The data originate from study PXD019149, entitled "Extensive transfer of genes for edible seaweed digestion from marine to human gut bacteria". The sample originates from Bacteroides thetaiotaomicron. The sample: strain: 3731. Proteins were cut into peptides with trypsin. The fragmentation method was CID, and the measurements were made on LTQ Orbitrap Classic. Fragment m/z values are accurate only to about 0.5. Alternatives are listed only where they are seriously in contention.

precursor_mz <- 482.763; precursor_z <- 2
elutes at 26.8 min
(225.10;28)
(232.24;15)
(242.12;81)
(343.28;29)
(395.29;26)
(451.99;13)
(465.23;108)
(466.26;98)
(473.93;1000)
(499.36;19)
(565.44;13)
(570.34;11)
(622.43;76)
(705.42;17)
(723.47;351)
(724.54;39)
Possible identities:
1. LQTGVAYGR	99%
Monoisotopic mass: 963.5138 Da
Share of listed intensity explained: 87%
Cleavages seen: 5 of 8
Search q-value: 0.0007
Measured neutral mass: 963.511 Da
Peak labels: 225.10 = b_2-NH3, 232.24 = y_2, 242.12 = b_2, 343.28 = b_3, 395.29 = y_3, 473.93 = precursor-H2O^2+, 499.36 = b_5, 570.34 = b_6, 622.43 = y_6, 723.47 = y_7, 724.54 = y_7 iso1